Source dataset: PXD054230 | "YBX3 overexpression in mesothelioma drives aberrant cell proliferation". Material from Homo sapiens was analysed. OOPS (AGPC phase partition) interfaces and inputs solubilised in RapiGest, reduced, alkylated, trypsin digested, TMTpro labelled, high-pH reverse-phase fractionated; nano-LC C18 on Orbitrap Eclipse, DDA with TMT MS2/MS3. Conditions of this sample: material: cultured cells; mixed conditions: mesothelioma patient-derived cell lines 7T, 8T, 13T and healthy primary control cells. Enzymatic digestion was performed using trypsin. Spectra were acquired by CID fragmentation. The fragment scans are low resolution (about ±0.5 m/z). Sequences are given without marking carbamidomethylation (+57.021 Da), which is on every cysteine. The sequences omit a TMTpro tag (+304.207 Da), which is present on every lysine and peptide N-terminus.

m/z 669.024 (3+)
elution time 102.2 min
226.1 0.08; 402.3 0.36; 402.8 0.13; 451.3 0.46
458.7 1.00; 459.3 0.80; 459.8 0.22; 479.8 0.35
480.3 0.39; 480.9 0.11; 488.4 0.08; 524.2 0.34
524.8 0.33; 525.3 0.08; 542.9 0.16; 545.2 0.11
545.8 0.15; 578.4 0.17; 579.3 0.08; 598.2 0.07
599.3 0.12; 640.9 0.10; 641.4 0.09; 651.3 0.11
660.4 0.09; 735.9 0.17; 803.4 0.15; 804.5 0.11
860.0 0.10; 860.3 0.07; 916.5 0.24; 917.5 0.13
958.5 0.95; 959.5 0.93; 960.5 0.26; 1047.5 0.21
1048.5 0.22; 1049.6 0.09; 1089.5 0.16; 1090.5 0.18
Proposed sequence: LCPQLMPMLEEALR
Assignment confidence: fairly high
PTMs: only the fixed ones | Monoisotopic mass: 2004.0531 Da | Explained intensity: 45% | Bond coverage: 5 of 13 | Precursor neutral mass: 2004.050 Da | Order not fixed by the main ion series: L1-C2, P3-Q4, P7-E10, E11-R14
Fragment assignments:
y4: 488.4
y8: 958.5
y8 2+: 479.8
y9 +M: 1089.5
y9 2+: 545.2
b2 +LC: 578.4
b4 +PQ: 803.4
b4 2+: 402.3
b5 +L: 916.5
b5 2+: 458.7
b6 +M: 1047.5
b6 2+: 524.2
y5-H2O: 599.3
b2 isotope: 579.3
b5 isotope: 917.5